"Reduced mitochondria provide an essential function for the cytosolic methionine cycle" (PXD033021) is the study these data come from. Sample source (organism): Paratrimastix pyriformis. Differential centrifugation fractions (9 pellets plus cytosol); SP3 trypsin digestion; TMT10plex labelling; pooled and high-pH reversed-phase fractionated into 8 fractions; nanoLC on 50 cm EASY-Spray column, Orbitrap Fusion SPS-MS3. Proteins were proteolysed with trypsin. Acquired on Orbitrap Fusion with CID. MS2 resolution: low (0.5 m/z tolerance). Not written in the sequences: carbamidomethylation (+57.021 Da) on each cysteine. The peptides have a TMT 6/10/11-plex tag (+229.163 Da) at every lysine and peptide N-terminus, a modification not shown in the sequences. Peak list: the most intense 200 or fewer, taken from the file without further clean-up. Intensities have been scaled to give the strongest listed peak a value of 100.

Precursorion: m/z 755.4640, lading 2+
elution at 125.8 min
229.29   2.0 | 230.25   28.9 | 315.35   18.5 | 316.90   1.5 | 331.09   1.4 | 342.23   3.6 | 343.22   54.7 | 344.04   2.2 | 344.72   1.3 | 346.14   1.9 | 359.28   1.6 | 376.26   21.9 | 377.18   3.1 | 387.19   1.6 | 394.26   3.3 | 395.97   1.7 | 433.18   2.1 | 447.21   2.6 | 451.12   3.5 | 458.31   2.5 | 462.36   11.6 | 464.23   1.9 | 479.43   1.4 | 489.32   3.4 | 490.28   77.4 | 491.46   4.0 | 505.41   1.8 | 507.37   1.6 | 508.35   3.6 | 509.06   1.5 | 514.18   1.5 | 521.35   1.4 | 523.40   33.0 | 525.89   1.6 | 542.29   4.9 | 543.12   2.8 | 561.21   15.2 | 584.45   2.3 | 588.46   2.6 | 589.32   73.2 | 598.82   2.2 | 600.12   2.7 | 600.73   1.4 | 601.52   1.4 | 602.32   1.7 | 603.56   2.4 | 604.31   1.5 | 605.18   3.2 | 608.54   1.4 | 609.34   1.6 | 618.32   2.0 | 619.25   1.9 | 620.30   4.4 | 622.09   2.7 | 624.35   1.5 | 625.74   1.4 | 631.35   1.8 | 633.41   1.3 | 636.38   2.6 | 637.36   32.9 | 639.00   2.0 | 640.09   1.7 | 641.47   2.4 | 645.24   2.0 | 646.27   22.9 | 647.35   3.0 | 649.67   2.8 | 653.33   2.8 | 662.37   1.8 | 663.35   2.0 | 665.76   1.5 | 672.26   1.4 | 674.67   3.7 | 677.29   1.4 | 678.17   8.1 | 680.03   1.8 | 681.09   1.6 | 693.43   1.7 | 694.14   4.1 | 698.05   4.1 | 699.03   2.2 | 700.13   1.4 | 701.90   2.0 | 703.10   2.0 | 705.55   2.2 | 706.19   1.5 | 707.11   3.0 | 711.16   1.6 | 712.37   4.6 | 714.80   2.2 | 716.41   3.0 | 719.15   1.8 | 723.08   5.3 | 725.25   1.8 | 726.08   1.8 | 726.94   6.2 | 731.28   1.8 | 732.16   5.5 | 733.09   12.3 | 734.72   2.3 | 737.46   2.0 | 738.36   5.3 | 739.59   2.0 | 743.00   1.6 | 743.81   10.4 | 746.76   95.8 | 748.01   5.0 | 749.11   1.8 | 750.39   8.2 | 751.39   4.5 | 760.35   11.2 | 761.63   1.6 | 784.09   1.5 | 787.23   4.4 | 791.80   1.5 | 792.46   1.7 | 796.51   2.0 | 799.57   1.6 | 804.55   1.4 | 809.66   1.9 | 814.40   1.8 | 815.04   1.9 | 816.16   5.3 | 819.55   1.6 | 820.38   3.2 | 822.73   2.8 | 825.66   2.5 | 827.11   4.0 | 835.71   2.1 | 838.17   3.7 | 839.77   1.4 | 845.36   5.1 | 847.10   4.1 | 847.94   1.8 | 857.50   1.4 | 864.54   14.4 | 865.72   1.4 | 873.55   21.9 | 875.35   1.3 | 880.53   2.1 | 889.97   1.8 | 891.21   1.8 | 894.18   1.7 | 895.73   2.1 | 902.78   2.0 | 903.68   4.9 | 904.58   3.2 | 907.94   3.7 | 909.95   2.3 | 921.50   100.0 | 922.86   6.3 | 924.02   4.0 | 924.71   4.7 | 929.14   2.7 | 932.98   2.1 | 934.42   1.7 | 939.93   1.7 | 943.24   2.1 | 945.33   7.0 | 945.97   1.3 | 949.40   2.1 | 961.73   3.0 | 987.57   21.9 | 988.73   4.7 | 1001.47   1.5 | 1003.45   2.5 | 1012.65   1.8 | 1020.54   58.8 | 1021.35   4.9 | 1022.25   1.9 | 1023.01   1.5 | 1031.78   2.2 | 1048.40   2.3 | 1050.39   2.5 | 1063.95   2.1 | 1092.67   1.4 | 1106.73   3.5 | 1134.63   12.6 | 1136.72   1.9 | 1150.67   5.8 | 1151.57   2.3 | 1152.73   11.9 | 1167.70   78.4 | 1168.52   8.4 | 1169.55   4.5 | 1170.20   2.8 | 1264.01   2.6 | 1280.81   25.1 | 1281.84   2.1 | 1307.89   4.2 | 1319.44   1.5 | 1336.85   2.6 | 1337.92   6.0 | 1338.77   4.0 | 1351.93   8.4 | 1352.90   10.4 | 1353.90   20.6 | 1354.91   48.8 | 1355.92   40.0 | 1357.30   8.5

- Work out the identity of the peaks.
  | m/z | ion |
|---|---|
| 376.26 | y1 |
| 523.40 | y2 |
| 637.36 | y3 |
| 750.39 | y4 |
| 864.54 | y5 |
| 921.50 | y6 |
| 1020.54 | y7 |
| 1167.70 | y8 |
| 343.22 | b1 |
| 490.28 | b2 |
| 589.32 | b3 |
| 646.27 | b4 |
| 760.35 | b5 |
| 873.55 | b6 |
| 987.57 | b7 |
| 1134.63 | b8 |
| 620.30 | y3-NH3 |
| 1150.67 | y8-NH3 |
| 315.35 | a1 |
| 462.36 | a2 |
| 746.76 | parent-H2O^2+ |
| 377.18 | y1 isotope |
| 491.46 | b2 isotope |
| 647.35 | b4 isotope |
| 751.39 | y4 isotope |
| 865.72 | y5 isotope |
| 988.73 | b7 isotope |
| 1021.35 | y7 isotope |
| 1151.57 | y8-NH3 isotope |
| 1168.52 | y8 isotope |

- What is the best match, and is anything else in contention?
  LFVGNLNFK
Confidence: near certain, 99%
Competing matches: none

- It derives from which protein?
  Glycine-rich RNA binding protein (PAPYR_9071, A0ABQ8U990), residues 288 to 296.

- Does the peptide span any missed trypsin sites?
  Missed cleavages: none.

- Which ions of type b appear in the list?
  b1, b2, b3, b4, b5, b6, b7 and b8.